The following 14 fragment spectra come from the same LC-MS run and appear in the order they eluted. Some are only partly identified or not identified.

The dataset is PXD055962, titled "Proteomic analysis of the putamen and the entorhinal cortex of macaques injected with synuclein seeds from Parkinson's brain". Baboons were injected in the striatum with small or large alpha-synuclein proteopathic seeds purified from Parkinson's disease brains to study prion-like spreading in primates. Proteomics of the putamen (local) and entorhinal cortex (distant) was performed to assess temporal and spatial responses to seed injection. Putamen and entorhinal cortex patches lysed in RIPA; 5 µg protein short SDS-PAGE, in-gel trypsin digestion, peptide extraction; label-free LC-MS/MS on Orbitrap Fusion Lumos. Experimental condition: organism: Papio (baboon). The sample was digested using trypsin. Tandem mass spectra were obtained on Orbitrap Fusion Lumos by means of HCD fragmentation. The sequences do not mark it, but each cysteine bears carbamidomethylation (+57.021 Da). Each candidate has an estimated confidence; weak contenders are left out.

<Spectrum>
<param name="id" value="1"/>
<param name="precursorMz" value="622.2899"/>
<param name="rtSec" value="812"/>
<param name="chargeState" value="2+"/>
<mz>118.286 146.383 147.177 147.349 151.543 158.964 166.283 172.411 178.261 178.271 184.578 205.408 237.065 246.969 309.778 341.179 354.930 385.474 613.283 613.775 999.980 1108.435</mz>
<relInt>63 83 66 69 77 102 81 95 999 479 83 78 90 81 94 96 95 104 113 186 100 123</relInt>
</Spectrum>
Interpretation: unassigned

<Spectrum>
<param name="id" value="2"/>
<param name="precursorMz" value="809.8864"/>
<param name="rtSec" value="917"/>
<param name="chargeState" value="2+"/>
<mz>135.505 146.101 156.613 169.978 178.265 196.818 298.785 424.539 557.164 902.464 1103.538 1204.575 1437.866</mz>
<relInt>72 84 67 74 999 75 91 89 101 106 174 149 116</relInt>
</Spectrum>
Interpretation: GGSAAATSNPHHENIR - low
Peak identities: 902.464 y7, 1103.538 y9, 1204.575 y10

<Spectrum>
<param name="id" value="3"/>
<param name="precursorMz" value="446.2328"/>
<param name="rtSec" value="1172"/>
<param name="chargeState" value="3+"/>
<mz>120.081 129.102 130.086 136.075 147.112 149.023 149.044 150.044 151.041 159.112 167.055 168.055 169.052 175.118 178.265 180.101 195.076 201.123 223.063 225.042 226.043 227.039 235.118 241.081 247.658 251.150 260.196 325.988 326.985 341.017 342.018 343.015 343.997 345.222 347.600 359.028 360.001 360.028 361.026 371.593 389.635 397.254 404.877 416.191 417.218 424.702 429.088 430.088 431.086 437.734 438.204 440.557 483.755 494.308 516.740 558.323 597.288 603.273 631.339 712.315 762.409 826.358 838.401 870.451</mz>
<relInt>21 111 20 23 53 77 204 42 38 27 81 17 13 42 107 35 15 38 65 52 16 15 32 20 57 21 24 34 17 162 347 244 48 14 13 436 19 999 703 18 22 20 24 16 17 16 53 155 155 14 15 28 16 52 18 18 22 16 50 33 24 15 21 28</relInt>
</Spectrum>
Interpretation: no reliable match

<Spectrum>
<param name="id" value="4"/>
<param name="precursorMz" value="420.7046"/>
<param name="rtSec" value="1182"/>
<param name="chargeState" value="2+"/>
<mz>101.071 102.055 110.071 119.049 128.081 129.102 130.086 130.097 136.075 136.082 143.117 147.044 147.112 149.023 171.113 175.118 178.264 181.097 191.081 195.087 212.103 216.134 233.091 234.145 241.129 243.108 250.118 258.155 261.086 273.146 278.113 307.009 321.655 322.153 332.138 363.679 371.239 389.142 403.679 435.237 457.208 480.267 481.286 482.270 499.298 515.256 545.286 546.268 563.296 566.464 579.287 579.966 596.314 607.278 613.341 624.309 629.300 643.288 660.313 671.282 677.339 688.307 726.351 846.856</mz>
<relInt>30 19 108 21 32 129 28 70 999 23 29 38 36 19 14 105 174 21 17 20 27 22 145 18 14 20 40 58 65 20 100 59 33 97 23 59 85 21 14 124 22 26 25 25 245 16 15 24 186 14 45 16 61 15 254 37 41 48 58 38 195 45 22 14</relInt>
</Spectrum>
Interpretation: GGFGSM[Oxidation]LR - low
Peak identities: 175.118 y1, 363.679 y6 2+, 371.239 y3-CH4SO, 435.237 y3, 579.287 y5, 726.351 y6

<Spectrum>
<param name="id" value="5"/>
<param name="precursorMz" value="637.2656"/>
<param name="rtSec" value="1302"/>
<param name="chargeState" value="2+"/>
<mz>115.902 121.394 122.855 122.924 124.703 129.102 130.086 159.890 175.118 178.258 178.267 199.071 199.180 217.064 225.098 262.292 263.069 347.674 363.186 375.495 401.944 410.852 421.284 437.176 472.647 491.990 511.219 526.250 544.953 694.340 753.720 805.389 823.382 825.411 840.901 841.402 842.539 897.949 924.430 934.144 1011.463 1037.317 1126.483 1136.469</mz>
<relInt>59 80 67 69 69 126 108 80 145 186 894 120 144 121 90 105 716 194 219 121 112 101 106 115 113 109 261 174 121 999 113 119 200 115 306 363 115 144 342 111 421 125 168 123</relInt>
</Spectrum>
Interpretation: no peptide assigned

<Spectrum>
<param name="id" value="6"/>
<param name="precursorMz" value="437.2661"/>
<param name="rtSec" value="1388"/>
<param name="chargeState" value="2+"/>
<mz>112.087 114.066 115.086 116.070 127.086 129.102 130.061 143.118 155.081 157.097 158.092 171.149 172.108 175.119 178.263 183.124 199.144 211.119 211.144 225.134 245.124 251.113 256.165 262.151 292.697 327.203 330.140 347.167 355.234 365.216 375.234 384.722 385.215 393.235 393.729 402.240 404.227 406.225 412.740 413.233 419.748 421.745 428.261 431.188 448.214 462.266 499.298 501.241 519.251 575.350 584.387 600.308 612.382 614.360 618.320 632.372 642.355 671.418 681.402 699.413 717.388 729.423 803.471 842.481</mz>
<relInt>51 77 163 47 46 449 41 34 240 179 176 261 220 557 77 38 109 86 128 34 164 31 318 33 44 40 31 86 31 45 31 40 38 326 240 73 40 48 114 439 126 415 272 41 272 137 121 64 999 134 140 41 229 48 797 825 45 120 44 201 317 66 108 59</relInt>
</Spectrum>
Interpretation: TIQRLSR - very low; else TQRLLSR - very low
Peak identities for the leading candidate: 112.087 imm(R-NH3), 158.092 y1-NH3, 175.119 y1, 245.124 y2-NH3, 262.151 y2, 375.234 y3, 428.261 p-H2O 2+, 499.298 b4, 584.387 a5, 612.382 b5, 671.418 a6, 681.402 b6-H2O, 699.413 b6
Apparently also in the isolation window: GVVVATGDR [z=2] - 157.097 b2, 256.165 b3, 347.167 y3, 355.234 b4, 448.214 y4, 519.251 y5, 618.320 y6, 717.388 y7

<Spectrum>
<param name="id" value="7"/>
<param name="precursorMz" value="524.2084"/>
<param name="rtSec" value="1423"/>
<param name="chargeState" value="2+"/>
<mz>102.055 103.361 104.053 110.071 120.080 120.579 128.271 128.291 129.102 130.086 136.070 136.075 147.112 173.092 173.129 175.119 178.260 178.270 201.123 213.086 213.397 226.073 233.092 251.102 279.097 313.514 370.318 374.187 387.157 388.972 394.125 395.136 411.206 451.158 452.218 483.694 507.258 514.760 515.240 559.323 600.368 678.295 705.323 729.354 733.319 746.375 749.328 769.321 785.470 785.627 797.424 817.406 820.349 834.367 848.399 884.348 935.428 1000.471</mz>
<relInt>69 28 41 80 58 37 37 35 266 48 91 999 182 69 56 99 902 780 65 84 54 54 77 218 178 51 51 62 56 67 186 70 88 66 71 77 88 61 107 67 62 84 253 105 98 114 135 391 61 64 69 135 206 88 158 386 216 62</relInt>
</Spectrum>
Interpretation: unassigned

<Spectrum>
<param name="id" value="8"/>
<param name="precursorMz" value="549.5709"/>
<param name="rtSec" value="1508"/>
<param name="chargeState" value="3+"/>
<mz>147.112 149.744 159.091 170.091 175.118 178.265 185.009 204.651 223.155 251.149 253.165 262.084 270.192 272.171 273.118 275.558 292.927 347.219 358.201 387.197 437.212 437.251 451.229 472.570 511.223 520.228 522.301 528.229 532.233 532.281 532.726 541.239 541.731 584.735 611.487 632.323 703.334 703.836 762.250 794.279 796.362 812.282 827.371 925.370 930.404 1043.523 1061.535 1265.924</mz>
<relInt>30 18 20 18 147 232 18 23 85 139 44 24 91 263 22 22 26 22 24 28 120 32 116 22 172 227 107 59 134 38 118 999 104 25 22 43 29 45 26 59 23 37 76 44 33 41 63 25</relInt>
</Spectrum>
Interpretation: unknown

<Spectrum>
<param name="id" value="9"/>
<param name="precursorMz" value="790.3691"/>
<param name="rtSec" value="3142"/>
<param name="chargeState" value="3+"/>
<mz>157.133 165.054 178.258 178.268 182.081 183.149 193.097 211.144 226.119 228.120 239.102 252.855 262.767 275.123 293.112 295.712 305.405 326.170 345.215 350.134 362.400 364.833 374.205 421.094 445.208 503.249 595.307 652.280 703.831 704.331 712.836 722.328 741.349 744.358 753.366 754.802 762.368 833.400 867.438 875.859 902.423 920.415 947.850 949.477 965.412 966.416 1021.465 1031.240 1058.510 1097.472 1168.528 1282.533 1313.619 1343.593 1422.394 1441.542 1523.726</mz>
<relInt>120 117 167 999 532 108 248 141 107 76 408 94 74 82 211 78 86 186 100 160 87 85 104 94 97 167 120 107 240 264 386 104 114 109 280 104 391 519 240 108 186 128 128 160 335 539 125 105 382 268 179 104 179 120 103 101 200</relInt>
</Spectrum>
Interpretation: none found

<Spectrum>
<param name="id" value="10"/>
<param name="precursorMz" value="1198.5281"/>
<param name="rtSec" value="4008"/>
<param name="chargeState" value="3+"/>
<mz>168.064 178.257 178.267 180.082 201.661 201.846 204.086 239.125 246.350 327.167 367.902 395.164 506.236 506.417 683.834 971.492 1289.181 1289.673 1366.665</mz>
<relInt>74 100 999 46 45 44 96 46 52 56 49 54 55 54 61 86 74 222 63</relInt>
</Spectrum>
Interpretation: unassigned

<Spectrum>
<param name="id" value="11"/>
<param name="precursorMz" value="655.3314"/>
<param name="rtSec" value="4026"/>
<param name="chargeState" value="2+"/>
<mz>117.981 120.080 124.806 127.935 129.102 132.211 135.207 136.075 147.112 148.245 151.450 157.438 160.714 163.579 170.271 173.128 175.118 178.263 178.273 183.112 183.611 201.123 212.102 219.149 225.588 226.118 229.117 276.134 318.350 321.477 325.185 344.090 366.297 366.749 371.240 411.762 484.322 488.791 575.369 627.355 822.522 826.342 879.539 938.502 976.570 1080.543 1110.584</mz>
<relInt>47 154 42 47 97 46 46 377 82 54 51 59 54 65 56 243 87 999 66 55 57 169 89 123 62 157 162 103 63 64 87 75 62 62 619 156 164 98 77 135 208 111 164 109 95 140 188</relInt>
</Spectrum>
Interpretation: no peptide assigned

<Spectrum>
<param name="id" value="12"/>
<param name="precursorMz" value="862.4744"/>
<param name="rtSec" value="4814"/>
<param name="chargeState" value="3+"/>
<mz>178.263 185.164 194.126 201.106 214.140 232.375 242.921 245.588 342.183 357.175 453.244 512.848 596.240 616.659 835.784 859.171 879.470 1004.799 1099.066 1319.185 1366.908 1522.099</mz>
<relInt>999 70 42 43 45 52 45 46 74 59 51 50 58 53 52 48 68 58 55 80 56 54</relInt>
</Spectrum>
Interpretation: unassigned

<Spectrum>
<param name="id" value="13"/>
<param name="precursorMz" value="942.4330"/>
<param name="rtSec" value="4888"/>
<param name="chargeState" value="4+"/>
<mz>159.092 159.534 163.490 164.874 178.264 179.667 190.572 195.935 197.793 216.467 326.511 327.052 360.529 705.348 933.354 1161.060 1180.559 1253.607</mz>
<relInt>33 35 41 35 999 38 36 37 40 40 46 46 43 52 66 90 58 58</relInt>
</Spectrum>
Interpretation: no reliable match

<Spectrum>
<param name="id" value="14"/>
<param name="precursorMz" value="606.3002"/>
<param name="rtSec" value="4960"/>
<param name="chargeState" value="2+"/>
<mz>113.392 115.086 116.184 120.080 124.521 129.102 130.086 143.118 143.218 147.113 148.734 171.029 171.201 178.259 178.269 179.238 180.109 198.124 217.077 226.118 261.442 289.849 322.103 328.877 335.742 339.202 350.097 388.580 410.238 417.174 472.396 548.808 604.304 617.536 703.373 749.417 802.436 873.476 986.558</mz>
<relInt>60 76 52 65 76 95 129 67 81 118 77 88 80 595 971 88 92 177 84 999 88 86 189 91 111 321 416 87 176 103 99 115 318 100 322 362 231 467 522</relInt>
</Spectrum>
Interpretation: unassigned